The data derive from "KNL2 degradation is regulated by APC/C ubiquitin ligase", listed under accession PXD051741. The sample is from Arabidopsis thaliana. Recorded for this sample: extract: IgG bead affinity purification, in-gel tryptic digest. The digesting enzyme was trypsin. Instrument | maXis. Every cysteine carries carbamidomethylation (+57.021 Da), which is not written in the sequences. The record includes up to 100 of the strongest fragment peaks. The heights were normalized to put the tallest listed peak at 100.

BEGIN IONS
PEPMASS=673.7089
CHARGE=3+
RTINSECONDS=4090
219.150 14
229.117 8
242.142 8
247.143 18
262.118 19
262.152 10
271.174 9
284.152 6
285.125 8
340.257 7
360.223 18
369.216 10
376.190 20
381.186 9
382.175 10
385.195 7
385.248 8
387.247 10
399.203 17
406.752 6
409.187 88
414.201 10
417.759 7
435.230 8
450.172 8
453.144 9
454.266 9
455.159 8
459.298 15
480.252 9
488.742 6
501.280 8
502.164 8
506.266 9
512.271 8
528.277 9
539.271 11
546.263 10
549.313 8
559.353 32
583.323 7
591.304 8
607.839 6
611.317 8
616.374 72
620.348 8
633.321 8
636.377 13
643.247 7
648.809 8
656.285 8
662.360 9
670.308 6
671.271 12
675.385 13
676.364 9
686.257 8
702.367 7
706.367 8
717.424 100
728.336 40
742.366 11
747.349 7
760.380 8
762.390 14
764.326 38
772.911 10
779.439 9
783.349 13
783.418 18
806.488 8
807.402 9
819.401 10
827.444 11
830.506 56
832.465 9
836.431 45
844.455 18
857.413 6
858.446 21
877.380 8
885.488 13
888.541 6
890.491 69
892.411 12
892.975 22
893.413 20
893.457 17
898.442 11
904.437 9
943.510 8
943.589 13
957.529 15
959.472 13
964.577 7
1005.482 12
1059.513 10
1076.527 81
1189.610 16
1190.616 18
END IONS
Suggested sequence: no confident match
Precursor neutral mass: 2018.105 Da